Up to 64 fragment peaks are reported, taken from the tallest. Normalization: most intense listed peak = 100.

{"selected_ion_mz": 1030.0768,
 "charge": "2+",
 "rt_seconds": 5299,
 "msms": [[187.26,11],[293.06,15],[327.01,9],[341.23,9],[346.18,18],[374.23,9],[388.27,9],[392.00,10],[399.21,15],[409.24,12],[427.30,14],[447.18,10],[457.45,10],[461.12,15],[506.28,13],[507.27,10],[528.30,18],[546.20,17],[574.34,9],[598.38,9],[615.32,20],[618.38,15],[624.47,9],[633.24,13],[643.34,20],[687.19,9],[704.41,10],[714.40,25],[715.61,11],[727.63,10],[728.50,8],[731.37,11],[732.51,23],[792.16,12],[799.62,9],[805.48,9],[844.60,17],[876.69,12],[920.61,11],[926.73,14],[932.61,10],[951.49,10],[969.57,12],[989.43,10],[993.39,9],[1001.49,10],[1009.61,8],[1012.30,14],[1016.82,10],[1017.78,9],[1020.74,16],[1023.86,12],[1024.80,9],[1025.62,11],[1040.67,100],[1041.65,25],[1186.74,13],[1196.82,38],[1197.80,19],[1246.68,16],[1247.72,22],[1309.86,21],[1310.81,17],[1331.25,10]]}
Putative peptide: EYVTASVIGVPVILGNSAAAK
Certainty: 99%
Mods: none; Calculated mass: 2058.1361 Da; Error: +1.4 ppm; Intensity explained: 37%; Bond coverage: 9 of 20; Stretches of unproven order: E1-Y2, V3-V7, P11-V12, G15-N16, S17-K21
What each peak is: 447.18 y5; 618.38 y7; 731.37 y8; 844.60 y9; 1040.67 y11; 1196.82 y13; 1309.86 y14; 293.06 b2; 920.61 b9; 714.40 y8-NH3; 374.23 b3-H2O; 732.51 b7-H2O; 1001.49 b10-H2O; 1041.65 y11 M+1; 1197.80 y13 M+1

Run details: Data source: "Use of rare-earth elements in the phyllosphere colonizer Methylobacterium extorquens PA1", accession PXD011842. Sample source (organism): Methylorubrum extorquens PA1. Experimental condition: strain: PA1; material: bacterial cells; setting: in planta (Arabidopsis thaliana phyllosphere). Digestion: trypsin. Fragmentation: HCD; instrument: Orbitrap Fusion. Low-resolution MS/MS; allow 0.5 m/z on fragment masses.